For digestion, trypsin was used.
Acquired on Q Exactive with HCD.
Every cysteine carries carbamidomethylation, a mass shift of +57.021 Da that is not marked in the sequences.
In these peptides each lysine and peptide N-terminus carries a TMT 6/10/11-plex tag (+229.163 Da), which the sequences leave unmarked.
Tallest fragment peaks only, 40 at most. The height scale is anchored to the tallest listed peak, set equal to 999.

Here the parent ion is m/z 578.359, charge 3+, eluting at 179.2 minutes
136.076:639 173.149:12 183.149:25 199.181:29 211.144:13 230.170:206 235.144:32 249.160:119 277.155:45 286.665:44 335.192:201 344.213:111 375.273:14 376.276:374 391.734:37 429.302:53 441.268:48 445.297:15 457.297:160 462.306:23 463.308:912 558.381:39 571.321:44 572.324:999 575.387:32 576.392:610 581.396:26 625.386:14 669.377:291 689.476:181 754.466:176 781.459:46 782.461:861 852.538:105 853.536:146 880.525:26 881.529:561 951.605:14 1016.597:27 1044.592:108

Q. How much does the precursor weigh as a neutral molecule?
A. The expression (m/z − 1.00728) × 3 evaluates to 1732.055 Da.

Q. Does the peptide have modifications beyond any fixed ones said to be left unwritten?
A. Negative.

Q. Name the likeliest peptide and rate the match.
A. NLDPLVYLLSK
Match confidence: very high
Not ruled out: -

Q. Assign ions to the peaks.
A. {"376.276": "y1", "463.308": "y2", "576.392": "y3", "689.476": "y4", "852.538": "y5", "951.605": "y6", "344.213": "b1", "457.297": "b2", "572.324": "b3", "669.377": "b4", "782.461": "b5", "881.529": "b6", "1044.592": "b7", "445.297": "y2-H2O", "558.381": "y3-H2O", "429.302": "a2", "754.466": "a5", "853.536": "a6", "1016.597": "a7", "183.149": "int PL-CO", "211.144": "int PL", "249.160": "int YL-CO", "277.155": "int YL", "136.076": "immonium Y", "230.170": "intact tag"}

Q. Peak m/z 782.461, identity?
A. The ion b5 accounts for m/z 782.461: the first 5 residues (NLDPL), charge 1+.

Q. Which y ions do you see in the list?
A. y1, y2, y3, y4, y5 and y6.

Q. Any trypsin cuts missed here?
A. No missed cleavages.